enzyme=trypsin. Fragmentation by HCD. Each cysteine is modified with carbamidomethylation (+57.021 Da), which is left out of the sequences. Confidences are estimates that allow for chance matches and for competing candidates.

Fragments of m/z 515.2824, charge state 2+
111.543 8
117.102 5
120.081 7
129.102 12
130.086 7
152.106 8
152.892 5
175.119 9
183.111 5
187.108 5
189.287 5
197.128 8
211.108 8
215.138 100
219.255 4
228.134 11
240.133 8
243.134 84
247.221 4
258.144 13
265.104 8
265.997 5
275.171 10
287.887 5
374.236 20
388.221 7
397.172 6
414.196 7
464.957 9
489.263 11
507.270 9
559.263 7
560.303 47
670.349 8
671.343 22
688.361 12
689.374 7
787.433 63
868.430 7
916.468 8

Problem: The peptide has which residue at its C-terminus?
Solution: Lysine, written K.

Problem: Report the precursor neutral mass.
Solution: 1028.550 Da. Working: subtract the proton mass 1.00728 from the m/z, then multiply by 2.

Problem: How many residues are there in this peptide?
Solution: Its length is 9 residues.

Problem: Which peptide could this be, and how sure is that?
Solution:
1. LEVQADVQK: very high

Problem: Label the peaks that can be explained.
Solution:
215.138 a2
243.134 b2
787.433 y7
560.303 y5
671.343 y6-NH3
374.236 y3
258.144 y2-NH3
688.361 y6
129.102 y1-H2O
228.134 VQ internal
489.263 y4
275.171 y2
670.349 y6-H2O
916.468 y8
414.196 VQAD internal
130.086 y1-NH3

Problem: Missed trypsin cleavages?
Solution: None were missed.

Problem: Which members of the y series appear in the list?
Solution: y2, y3, y4, y5, y6, y7 and y8.

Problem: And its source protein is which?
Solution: E3 ubiquitin-protein ligase RNF19B (RNF19B, Q6ZMZ0), residues 539 to 547 (other genes whose proteins hold it: 1).

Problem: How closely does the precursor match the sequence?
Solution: The calculated m/z equals 515.2824; accordingly, the error equals 0.0 ppm.